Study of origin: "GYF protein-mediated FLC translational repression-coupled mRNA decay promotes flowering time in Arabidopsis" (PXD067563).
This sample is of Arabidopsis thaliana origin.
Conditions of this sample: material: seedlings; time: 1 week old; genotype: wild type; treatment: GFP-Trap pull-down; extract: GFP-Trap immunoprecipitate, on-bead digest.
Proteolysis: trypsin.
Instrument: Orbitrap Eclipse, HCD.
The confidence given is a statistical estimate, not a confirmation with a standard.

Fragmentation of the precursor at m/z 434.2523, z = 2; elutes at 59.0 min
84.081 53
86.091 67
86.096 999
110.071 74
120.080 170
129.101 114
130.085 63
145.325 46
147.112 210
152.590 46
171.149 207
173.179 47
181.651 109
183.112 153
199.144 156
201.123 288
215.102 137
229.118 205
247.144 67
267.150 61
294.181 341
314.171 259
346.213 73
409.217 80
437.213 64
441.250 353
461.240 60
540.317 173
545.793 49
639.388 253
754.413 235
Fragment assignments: 147.112 is y1, 294.181 is y2, 441.250 is y3, 540.317 is y4, 639.388 is y5, 754.413 is y6, 229.118 is b2, 129.101 is y1-H2O, 130.085 is y1-NH3, 201.123 is a2, 171.149 is internal-VV-CO, 199.144 is internal-VV, 215.102 is internal-DV, 247.144 is internal-VF, 314.171 is internal-DVV, 346.213 is internal-VVF, 461.240 is internal-DVVF, 84.081 is imm K-NH3, 86.096 is imm L/I, 120.080 is imm F
Potential peptides:
1. LDVVFFK (high)
Chemical formula: C44H66N8O10; Cleavages seen: 6 of 6; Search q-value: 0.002; Protein's organism: Arabidopsis thaliana; Observed mass: 866.490 Da; Cleavage: one end was not made by the enzyme